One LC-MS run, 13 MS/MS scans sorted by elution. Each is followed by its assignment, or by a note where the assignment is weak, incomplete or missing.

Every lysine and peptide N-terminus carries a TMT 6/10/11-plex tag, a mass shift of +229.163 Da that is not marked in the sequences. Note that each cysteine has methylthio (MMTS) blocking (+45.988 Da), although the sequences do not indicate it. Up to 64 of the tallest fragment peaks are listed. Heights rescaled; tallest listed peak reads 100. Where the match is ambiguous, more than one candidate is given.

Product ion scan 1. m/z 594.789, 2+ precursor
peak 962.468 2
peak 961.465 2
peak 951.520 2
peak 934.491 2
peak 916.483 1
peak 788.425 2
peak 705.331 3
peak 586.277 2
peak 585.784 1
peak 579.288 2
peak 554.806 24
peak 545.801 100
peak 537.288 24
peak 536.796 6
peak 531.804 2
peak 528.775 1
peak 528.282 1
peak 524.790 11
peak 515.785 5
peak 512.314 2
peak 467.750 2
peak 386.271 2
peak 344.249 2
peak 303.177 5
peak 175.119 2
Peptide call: RGS[Phospho]FEAGR
Confidence: high
Peak annotations: y1 at 175.119; y3 at 303.177; y5 at 579.288; b1 at 386.271; y7-H3PO4 at 705.331; b3-H3PO4 at 512.314; b5-H3PO4 at 788.425; b7-H3PO4 at 916.483; p-H3PO4^2+ at 545.801; p-H2O^2+ at 585.784; p-NH3^2+ at 586.277

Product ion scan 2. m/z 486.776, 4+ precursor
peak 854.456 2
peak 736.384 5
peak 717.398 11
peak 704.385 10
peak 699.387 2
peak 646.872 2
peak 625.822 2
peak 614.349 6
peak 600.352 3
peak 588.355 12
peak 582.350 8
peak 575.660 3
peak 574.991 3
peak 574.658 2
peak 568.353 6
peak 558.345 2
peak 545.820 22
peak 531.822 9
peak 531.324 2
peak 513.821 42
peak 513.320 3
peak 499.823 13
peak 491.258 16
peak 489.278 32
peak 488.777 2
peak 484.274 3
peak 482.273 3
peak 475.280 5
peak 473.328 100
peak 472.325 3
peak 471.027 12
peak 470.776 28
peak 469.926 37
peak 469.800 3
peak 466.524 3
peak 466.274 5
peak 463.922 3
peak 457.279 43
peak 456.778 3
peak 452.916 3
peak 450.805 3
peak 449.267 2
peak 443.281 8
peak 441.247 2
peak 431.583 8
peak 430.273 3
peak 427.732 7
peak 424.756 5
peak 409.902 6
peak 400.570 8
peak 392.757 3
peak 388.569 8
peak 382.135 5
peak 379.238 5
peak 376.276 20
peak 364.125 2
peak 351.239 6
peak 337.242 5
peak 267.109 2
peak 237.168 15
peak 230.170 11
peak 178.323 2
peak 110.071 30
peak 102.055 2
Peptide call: NKM[Oxidation]EIHEDPK
Confidence: high
Peak annotations: y1 at 376.276; y2 at 473.328; y2^2+ at 237.168; y3 at 588.355; y4 at 717.398; y5 at 854.456; y5^2+ at 427.732; y6^2+ at 484.274; b2^2+ at 351.239; b3^2+ at 424.756; b4^2+ at 489.278; b5^2+ at 545.820; b6^2+ at 614.349; b6^3+ at 409.902; b7^3+ at 452.916; b8^2+ at 736.384; b8^3+ at 491.258; y4-H2O at 699.387; p-CH4SO^4+ at 470.776; p-H2O^4+ at 482.273; HE internal at 267.109; HED-H2O internal at 364.125; HED internal at 382.135; imm(E) at 102.055; imm(H) at 110.071; intact tag at 230.170; p-CH4SO^4+ isotope at 471.027

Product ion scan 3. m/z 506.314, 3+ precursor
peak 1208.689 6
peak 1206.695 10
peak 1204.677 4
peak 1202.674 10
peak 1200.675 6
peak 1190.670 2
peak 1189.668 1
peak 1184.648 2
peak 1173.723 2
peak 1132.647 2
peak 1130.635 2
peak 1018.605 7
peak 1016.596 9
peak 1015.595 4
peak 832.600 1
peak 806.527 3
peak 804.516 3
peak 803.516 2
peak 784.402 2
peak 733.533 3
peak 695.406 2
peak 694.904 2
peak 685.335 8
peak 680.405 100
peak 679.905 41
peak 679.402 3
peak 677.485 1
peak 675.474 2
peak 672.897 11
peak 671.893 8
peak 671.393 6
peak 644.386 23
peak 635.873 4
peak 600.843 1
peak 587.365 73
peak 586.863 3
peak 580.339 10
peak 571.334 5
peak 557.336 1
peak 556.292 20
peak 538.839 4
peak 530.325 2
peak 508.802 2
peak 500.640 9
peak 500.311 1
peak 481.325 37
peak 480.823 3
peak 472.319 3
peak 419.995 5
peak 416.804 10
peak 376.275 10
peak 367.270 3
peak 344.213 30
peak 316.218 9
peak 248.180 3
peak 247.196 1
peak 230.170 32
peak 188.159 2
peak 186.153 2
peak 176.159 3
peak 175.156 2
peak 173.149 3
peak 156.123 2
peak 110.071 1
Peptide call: NPDEVKK
Confidence: high
Peak annotations: y1 at 376.275; y2 at 733.533; y2^2+ at 367.270; y3 at 832.600; y3^2+ at 416.804; y4^2+ at 481.325; y5^2+ at 538.839; y6 at 1173.723; y6^2+ at 587.365; b1 at 344.213; b3 at 556.292; b4 at 685.335; b5 at 784.402; b6^2+ at 571.334; y4-H2O^2+ at 472.319; y5-NH3^2+ at 530.325; a1 at 316.218; p-H2O^3+ at 500.311; p-NH3^3+ at 500.640; intact tag at 230.170

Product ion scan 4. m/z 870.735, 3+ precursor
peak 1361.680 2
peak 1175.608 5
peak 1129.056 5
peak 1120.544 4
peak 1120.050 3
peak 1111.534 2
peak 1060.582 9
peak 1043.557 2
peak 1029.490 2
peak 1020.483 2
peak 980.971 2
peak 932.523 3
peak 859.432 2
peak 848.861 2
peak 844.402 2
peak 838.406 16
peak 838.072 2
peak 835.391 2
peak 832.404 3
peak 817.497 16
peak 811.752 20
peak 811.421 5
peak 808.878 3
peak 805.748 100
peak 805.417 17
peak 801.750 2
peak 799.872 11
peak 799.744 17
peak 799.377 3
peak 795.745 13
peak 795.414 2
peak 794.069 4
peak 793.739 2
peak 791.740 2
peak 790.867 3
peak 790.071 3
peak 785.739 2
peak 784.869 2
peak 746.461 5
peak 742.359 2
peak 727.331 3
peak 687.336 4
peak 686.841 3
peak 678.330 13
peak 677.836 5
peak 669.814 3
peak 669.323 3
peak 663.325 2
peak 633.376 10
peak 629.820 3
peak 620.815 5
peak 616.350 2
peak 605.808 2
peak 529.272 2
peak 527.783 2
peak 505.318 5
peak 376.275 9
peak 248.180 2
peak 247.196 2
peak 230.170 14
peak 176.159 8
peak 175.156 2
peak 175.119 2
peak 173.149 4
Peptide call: S[Phospho]RSSS[Phospho]RAEANDQDAIQEK
Confidence: low
Other possibilities: SRS[Phospho]SS[Phospho]RAEANDQDAIQEK (very low); SRSS[Phospho]S[Phospho]RAEANDQDAIQEK (very low); S[Phospho]RSS[Phospho]SRAEANDQDAIQEK (very low)
Peak annotations (best match): y1 at 376.275; y2 at 505.318; y3 at 633.376; y4 at 746.461; y5 at 817.497; y6 at 932.523; y7 at 1060.582; y8 at 1175.608; b4 at 727.331; y3-NH3 at 616.350; y7-NH3 at 1043.557; p-H3PO4^3+ at 838.072; intact tag at 230.170

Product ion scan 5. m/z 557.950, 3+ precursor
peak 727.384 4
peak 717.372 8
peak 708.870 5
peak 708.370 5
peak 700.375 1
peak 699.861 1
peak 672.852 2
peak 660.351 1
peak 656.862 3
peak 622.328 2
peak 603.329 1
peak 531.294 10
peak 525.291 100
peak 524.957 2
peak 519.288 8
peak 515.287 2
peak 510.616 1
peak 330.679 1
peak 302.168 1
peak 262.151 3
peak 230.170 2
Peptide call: TSGGAGGLGSLRS[Phospho]SR
Confidence: low
Other possibilities: TSGGAGGLGS[Phospho]LRSSR (very low)
Peak annotations (best match): y2 at 262.151; b5 at 603.329; b6 at 660.351; b7 at 717.372; y14-H3PO4^2+ at 622.328; b13-H3PO4^2+ at 656.862; b14-H3PO4^2+ at 700.375; p-H3PO4^3+ at 525.291; intact tag at 230.170

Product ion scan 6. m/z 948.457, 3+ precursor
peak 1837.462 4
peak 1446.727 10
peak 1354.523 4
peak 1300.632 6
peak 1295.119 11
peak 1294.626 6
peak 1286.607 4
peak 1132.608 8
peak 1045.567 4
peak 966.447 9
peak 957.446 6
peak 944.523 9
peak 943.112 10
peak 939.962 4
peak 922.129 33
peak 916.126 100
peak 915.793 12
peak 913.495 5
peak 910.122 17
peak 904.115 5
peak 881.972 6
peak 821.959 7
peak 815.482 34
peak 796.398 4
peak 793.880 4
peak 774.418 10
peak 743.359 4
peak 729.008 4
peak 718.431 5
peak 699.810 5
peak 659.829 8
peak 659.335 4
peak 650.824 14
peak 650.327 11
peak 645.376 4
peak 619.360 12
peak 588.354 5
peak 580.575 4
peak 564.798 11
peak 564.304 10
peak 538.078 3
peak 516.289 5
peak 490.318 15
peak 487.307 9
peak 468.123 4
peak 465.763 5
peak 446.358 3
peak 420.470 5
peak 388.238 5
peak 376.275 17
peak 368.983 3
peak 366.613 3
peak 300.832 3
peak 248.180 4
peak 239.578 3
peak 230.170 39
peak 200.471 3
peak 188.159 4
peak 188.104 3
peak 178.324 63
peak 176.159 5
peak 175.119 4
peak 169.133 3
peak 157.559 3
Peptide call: GTVTGERQS[Phospho]GDGQESTEPVENK
Confidence: high
Peak annotations: y1 at 376.275; y2 at 490.318; y3 at 619.360; y4 at 718.431; y5 at 815.482; y6 at 944.523; y7 at 1045.567; y8 at 1132.608; y11 at 1446.727; b2 at 388.238; b3 at 487.307; b4 at 588.354; b5 at 645.376; b6 at 774.418; b7^2+ at 465.763; b7-NH3 at 913.495; b9-H3PO4^2+ at 564.304; b11-H3PO4^2+ at 650.327; p-H3PO4^3+ at 915.793; intact tag at 230.170; b11-H3PO4^2+ isotope at 650.824

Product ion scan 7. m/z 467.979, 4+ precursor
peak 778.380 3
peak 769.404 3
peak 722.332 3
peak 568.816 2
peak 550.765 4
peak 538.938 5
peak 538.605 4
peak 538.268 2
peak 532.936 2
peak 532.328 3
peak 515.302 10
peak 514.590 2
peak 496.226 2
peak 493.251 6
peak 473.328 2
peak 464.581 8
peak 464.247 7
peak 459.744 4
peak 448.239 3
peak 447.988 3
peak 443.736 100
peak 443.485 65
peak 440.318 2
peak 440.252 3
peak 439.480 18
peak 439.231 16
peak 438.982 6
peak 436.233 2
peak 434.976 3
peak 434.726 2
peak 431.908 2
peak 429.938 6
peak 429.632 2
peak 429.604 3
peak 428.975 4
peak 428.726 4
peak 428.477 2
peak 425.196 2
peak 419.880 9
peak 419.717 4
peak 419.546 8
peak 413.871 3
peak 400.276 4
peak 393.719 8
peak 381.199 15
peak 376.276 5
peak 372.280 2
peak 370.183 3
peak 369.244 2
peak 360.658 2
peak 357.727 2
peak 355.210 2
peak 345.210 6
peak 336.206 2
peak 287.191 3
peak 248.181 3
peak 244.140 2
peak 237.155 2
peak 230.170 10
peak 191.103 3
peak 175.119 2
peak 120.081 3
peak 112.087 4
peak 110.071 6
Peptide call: GLDRDFVSRDHS[Phospho]R
Confidence: high
Peak annotations: y1 at 175.119; b1 at 287.191; b2 at 400.276; b3 at 515.302; b4^2+ at 336.206; b5^2+ at 393.719; b10^3+ at 464.247; y2-H3PO4 at 244.140; y3-H3PO4 at 381.199; y3-H3PO4^2+ at 191.103; y4-H3PO4 at 496.226; y6-H3PO4^2+ at 370.183; y7-H3PO4^2+ at 419.717; y8-H3PO4^2+ at 493.251; y9-H3PO4^2+ at 550.765; b5-NH3 at 769.404; a2 at 372.280; p-H3PO4^4+ at 443.485; imm(H) at 110.071; imm(R-NH3) at 112.087; imm(F) at 120.081; intact tag at 230.170; p-H3PO4^4+ isotope at 443.736; b10^3+ isotope at 464.581

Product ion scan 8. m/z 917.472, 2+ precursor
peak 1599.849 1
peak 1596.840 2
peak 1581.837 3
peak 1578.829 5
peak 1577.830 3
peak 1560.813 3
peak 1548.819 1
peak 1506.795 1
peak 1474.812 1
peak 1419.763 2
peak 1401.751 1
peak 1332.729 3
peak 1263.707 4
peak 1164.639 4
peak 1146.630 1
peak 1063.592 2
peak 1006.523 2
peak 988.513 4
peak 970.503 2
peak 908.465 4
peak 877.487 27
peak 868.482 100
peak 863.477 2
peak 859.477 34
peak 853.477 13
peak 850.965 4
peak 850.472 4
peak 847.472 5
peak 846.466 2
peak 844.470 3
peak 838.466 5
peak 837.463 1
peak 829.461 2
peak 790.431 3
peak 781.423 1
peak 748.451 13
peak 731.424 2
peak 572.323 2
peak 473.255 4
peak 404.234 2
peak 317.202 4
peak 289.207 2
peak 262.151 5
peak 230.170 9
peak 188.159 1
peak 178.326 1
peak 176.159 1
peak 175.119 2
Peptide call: SSS[Phospho]VTSIDKESR
Confidence: high
Peak annotations: y1 at 175.119; y2 at 262.151; y4 at 748.451; y5 at 863.477; y7 at 1063.592; y8 at 1164.639; y9 at 1263.707; b1 at 317.202; b2 at 404.234; y4-NH3 at 731.424; y8-H2O at 1146.630; y10-H3PO4 at 1332.729; y11-H3PO4 at 1419.763; b3-H3PO4 at 473.255; b4-H3PO4 at 572.323; b8-H3PO4 at 988.513; b10-H3PO4 at 1474.812; b11-H3PO4^2+ at 781.423; a1 at 289.207; p-H3PO4^2+ at 868.482; p-H2O^2+ at 908.465; intact tag at 230.170

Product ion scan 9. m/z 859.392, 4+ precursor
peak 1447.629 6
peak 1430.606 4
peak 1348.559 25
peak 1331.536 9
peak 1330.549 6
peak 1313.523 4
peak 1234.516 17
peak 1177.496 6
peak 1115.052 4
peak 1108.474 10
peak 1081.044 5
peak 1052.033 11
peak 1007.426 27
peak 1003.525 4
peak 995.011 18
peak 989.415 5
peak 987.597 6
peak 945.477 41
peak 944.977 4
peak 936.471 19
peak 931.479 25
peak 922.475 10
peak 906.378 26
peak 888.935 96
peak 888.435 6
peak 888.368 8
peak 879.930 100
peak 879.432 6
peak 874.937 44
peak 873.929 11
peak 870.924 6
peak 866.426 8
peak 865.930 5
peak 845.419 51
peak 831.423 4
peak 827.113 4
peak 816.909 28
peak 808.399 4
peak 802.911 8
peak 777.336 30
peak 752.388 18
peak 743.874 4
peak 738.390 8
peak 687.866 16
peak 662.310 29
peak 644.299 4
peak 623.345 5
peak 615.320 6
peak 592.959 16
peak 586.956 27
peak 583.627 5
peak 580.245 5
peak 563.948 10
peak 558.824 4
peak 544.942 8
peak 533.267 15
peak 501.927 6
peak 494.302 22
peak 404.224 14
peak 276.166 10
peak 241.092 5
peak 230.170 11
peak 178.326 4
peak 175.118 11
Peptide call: KREDEEEEEGSIVNGS[Phospho]TTEDEEQTR
Confidence: fairly high
Peak annotations: y1 at 175.118; y2 at 276.166; y3 at 404.224; y4 at 533.267; y5 at 662.310; y6 at 777.336; y7 at 906.378; y8 at 1007.426; y9 at 1108.474; b4 at 987.597; b4^2+ at 494.302; b5^2+ at 558.824; b6^2+ at 623.345; b7^2+ at 687.866; b8^2+ at 752.388; b8^3+ at 501.927; b9^2+ at 816.909; b9^3+ at 544.942; b10^2+ at 845.419; b10^3+ at 563.948; b11^2+ at 888.935; b11^3+ at 592.959; b12^2+ at 945.477; b13^2+ at 995.011; b14^2+ at 1052.033; y5-H2O at 644.299; y7-H2O at 888.368; y8-H2O at 989.415; y10-H3PO4 at 1177.496; y11-H3PO4 at 1234.516; y12-H3PO4 at 1348.559; y13-H3PO4 at 1447.629; b8-NH3^2+ at 743.874; b9-NH3^2+ at 808.399; b11-H2O^2+ at 879.930; b12-H2O^2+ at 936.471; b16-H3PO4^2+ at 1115.052; intact tag at 230.170

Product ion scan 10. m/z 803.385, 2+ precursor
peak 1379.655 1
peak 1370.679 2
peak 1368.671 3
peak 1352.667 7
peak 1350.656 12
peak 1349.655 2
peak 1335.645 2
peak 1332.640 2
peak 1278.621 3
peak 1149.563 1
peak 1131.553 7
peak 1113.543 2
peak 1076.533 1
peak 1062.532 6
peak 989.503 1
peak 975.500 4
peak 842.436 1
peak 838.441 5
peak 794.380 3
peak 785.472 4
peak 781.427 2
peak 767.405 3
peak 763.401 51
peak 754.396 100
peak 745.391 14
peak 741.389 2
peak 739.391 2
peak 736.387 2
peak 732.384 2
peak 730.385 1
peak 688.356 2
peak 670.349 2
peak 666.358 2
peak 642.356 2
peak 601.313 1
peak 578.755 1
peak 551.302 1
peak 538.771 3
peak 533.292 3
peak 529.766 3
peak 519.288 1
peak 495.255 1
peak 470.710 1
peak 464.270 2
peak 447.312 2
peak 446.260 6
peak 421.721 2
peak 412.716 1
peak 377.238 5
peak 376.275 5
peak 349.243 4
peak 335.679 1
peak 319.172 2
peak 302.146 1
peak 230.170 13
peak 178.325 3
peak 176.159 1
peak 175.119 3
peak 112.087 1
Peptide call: FS[Phospho]SHATFSLSGR
Confidence: fairly high
Other possibilities: FSS[Phospho]HATFSLSGR (very low)
Peak annotations (best match): y1 at 175.119; y3 at 319.172; y5 at 519.288; y6 at 666.358; y7 at 767.405; y8 at 838.441; y9 at 975.500; y10 at 1062.532; b1 at 377.238; b6^2+ at 470.710; y3-NH3 at 302.146; y11-H3PO4 at 1131.553; b2-H3PO4 at 446.260; b3-H3PO4 at 533.292; b4-H3PO4 at 670.349; b5-H3PO4 at 741.389; b6-H3PO4 at 842.436; b6-H3PO4^2+ at 421.721; b7-H3PO4 at 989.503; b7-H3PO4^2+ at 495.255; b8-H3PO4 at 1076.533; b8-H3PO4^2+ at 538.771; b8-H2O^2+ at 578.755; a1 at 349.243; p-H3PO4^2+ at 754.396; p-H2O^2+ at 794.380; imm(R-NH3) at 112.087; intact tag at 230.170

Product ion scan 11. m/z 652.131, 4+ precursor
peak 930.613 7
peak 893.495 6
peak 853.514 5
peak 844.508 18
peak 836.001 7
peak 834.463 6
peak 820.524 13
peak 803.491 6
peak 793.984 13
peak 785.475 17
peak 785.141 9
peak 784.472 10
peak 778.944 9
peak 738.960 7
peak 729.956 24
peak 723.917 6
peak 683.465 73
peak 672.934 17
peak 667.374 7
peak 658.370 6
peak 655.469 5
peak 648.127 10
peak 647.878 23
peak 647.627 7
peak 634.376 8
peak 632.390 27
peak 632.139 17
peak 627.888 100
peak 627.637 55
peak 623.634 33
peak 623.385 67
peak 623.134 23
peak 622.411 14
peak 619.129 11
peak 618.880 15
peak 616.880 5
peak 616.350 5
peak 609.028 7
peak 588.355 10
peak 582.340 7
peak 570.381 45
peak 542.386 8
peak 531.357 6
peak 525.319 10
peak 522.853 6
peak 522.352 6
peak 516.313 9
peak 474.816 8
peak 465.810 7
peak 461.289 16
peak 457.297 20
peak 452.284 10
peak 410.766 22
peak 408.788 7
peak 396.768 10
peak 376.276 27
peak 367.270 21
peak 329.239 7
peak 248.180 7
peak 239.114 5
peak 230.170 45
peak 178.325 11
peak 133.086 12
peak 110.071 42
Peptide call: VQLLHTQNTS[Phospho]LINTKK
Confidence: low
Other possibilities: VQLLHTQNTSLINT[Phospho]KK (very low)
Peak annotations (best match): y1 at 376.276; y2^2+ at 367.270; y4^2+ at 474.816; y5^2+ at 531.357; y9^2+ at 778.944; y11^2+ at 893.495; b1 at 329.239; b2 at 457.297; b3 at 570.381; b4 at 683.465; b5 at 820.524; b5^2+ at 410.766; b6^2+ at 461.289; b7^2+ at 525.319; b8^2+ at 582.340; y3-H2O^2+ at 408.788; y4-H2O at 930.613; y4-H2O^2+ at 465.810; y5-H2O^2+ at 522.352; y7-H3PO4^2+ at 622.411; y8-H3PO4^2+ at 672.934; y9-H3PO4^2+ at 729.956; y10-H3PO4^2+ at 793.984; y10-NH3^2+ at 834.463; y11-H3PO4^2+ at 844.508; b5-NH3 at 803.491; b6-H2O^2+ at 452.284; b7-H2O^2+ at 516.313; b10-H3PO4^2+ at 667.374; b11-H3PO4^2+ at 723.917; a3 at 542.386; a4 at 655.469; p-H3PO4^4+ at 627.637; p-H2O^4+ at 647.627; p-NH3^4+ at 647.878; HT internal at 239.114; imm(H) at 110.071; intact tag at 230.170; y5-H2O^2+ isotope at 522.853; p-H3PO4^4+ isotope at 627.888; p-NH3^4+ isotope at 648.127

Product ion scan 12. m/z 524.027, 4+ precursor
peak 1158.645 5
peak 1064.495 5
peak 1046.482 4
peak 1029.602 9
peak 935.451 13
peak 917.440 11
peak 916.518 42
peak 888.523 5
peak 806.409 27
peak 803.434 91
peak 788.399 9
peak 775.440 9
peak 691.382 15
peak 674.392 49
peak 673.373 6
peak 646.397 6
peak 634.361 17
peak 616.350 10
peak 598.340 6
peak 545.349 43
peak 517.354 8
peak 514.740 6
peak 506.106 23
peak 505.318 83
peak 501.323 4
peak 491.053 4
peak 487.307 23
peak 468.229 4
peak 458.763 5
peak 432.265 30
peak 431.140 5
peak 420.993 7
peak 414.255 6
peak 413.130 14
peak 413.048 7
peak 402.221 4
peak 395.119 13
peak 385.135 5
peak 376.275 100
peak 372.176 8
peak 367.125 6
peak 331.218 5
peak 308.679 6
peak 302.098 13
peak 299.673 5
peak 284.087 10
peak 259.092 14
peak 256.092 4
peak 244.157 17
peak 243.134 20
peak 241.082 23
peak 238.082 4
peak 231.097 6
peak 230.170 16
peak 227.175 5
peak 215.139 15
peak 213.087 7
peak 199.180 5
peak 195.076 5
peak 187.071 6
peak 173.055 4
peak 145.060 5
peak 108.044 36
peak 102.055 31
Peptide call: TTLEELLEEDGEEK
Confidence: high
Peak annotations: y1 at 376.275; y2 at 505.318; y3 at 634.361; y4 at 691.382; y5 at 806.409; y6 at 935.451; y6^2+ at 468.229; y7 at 1064.495; b1 at 331.218; b2 at 432.265; b3 at 545.349; b4 at 674.392; b5 at 803.434; b6 at 916.518; b7 at 1029.602; b8 at 1158.645; y2-H2O at 487.307; y2-H2O^2+ at 244.157; y3-H2O at 616.350; y3-H2O^2+ at 308.679; y4-H2O at 673.373; y5-H2O at 788.399; y6-H2O at 917.440; y7-H2O at 1046.482; b2-H2O at 414.255; a3 at 517.354; a4 at 646.397; a5 at 775.440; a6 at 888.523; DG-CO internal at 145.060; DG internal at 173.055; GE internal at 187.071; LL-CO internal at 199.180; TL internal at 215.139; LL internal at 227.175; EE-CO internal at 231.097; EE-H2O internal at 241.082; LE internal at 243.134; EE internal at 259.092; EDG-H2O internal at 284.087; EDG internal at 302.098; LEE internal at 372.176; EEDG internal at 431.140; imm(E) at 102.055; intact tag at 230.170

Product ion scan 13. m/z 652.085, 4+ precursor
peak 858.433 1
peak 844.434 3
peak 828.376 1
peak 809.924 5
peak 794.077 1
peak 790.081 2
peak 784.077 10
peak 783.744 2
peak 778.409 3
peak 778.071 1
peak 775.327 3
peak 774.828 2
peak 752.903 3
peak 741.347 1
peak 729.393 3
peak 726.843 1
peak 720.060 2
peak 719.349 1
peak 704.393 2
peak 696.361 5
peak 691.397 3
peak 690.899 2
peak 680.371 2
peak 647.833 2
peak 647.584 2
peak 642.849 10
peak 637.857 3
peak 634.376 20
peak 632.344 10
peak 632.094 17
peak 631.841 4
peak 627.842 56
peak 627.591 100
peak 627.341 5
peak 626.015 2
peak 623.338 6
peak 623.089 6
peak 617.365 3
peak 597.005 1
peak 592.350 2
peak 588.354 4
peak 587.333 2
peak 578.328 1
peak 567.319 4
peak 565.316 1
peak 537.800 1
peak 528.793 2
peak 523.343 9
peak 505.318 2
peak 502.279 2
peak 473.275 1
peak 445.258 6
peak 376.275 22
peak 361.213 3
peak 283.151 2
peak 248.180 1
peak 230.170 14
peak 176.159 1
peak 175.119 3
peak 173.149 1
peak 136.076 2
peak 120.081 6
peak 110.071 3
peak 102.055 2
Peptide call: TSFRVS[Phospho]NLEEGKSYFFR
Confidence: high
Peak annotations: y1 at 175.119; y5 at 719.349; y7^2+ at 567.319; y8^2+ at 631.841; y9^2+ at 696.361; y10^2+ at 752.903; y11^2+ at 809.924; b3 at 565.316; b4^2+ at 361.213; y12-H3PO4^2+ at 844.434; b4-NH3 at 704.393; b6-H3PO4^2+ at 445.258; b9-H3PO4^2+ at 623.338; p-H3PO4^4+ at 627.591; p-H2O^4+ at 647.584; p-NH3^4+ at 647.833; imm(E) at 102.055; imm(F) at 120.081; imm(Y) at 136.076; intact tag at 230.170; p-H3PO4^4+ isotope at 627.842

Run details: organism=Mus musculus. Sample details: strain: C57BL/6J; material: quadriceps muscle; extract: TiO2 phosphopeptide enrichment (acetyl-lysine flow-through); sex: female; mixed groups: young, aged, aged + Corylin, pooled reference. Protease for the digest: trypsin. Instrument of acquisition: Orbitrap Fusion Lumos.